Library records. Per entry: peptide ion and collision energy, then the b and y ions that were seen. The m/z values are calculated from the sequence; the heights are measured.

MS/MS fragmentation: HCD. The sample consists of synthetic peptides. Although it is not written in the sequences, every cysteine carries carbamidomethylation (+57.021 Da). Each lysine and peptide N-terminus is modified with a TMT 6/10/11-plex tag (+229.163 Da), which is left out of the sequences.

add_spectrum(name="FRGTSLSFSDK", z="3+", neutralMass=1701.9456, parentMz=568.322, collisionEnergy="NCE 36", peakList={267.173: (0.08, "b2++"), 289.671: (0.01, "y3++"), 295.684: (0.02, "b3++"), 346.208: (0.03, "b4++"), 363.205: (0.08, "y4++"), 376.276: (0.74, "y1"), 377.239: (0.03, "b1"), 389.724: (0.16, "b5++"), 446.266: (0.13, "b6++"), 463.263: (0.01, "y6++"), 489.782: (0.32, "b7++"), 491.303: (0.43, "y2"), 533.340: (0.04, "b2"), 563.316: (0.21, "b8++"), 578.335: (1.00, "y3"), 606.832: (0.09, "b9++"), 663.864: (0.02, "y10++"), 664.346: (0.43, "b10++"), 691.409: (0.02, "b4"), 725.403: (0.36, "y4"), 778.441: (0.07, "b5"), 812.435: (0.41, "y5"), 891.525: (0.08, "b6"), 925.519: (0.05, "y6"), 978.557: (0.14, "b7"), 1012.551: (0.03, "y7"), 1113.599: (0.02, "y8"), 1125.625: (0.04, "b8"), 1212.657: (0.02, "b9"), 1327.684: (0.06, "b10")})

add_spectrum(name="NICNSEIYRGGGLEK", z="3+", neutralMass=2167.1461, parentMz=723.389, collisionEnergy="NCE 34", peakList={344.213: (0.64, "b1"), 376.276: (1.00, "y1"), 457.297: (0.36, "b2"), 473.288: (0.07, "y7++"), 505.318: (0.36, "y2"), 554.819: (0.14, "y8++"), 611.361: (0.70, "y9++"), 617.328: (0.18, "b3"), 675.424: (0.16, "y4"), 675.883: (0.11, "y10++"), 690.351: (0.43, "b9++"), 719.399: (0.11, "y11++"), 731.371: (0.18, "b4"), 732.445: (0.25, "y5"), 775.883: (0.07, "b12++"), 776.420: (0.27, "y12++"), 789.467: (0.89, "y6"), 818.403: (0.18, "b5"), 856.435: (0.45, "y13++"), 896.946: (0.32, "b14++"), 912.977: (0.41, "y14++"), 947.445: (0.68, "b6"), 1060.529: (0.25, "b7"), 1223.593: (0.11, "b8")})

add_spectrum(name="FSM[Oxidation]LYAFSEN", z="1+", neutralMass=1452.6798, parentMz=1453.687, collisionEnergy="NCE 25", peakList={349.135: (0.02, "y3"), 377.239: (0.24, "b1"), 464.271: (0.17, "b2"), 496.204: (0.02, "y4"), 567.241: (0.02, "y5"), 611.306: (0.32, "b3"), 724.390: (0.60, "b4"), 730.304: (0.03, "y6"), 887.453: (1.00, "b5"), 958.491: (0.98, "b6"), 1105.559: (0.94, "b7"), 1192.591: (0.31, "b8"), 1321.634: (0.44, "b9")})